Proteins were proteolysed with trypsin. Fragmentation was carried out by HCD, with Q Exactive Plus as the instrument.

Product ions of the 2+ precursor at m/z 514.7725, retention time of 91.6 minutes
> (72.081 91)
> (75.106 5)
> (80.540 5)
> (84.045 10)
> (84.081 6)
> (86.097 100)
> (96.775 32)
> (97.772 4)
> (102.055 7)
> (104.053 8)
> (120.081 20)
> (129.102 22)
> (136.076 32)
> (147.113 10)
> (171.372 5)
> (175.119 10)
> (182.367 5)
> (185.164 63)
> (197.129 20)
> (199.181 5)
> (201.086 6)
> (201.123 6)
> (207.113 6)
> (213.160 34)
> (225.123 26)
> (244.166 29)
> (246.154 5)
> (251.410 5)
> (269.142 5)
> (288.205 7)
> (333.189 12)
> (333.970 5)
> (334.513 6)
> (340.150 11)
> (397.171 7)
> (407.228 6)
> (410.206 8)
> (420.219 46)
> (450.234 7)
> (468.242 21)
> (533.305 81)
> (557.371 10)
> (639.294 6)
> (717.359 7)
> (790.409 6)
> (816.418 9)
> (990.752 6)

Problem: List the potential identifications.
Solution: [-17.0265]-QLDGVLSSAR
Confidence in the match: 99%

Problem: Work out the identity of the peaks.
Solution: imm V 72.081 | a(1)+ 84.045 | imm L/I 86.097 | y(1)+ 175.119 | internal-VL-CO 185.164 | a(2)+ 197.129 | internal-LS 201.123 | b(2)-H2O+ 207.113 | internal-VL 213.160 | b(2)+ 225.123 | y(2)+ 246.154 | y(3)+ 333.189 | b(3)+ 340.150 | b(4)+ 397.171 | y(4)+ 420.219 | y(5)+ 533.305

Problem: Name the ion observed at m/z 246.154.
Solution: The peak at m/z 246.154 comes from y(2)+, that is, the last 2 residues (AR), charge 1+.